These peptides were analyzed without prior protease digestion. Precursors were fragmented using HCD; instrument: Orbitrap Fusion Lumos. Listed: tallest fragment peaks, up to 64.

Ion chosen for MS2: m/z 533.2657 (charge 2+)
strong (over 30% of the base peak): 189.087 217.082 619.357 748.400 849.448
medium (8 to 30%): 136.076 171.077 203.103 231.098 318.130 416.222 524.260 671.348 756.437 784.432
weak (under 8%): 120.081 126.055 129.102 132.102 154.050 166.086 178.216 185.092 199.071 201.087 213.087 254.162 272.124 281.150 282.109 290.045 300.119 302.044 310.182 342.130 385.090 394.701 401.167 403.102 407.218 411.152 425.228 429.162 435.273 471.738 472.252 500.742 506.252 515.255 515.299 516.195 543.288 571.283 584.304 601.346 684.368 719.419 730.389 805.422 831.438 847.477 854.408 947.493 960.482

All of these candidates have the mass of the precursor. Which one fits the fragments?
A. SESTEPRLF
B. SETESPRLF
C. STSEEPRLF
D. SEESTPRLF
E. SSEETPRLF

It's B: SETESPRLF. The number of matched b and y ions is 5 for A, 9 for B, 3 for C, 5 for D and 2 for E.

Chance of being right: 0.99
What each peak is: 849.448 -> y7+, 619.357 -> y5+, 189.087 -> a2+, 217.082 -> b2+, 748.400 -> y6+, 231.098 -> int. ET, 416.222 -> y7-H2O++, 318.130 -> b3+, 203.103 -> int. ET-CO, 524.260 -> parent-H2O++, 300.119 -> b3-H2O+, 831.438 -> y7-H2O+, 730.389 -> y6-H2O+, 166.086 -> y1+, 213.087 -> int. ET-H2O, 960.482 -> y8-H2O+, 429.162 -> b4-H2O+, 120.081 -> immonium F, 515.299 -> y4-NH3+, 199.071 -> b2-H2O+, 516.195 -> b5-H2O+, 425.228 -> y7++, 185.092 -> int. SP, 435.273 -> y3+, 601.346 -> y5-H2O+, 254.162 -> int. PR, 310.182 -> y5++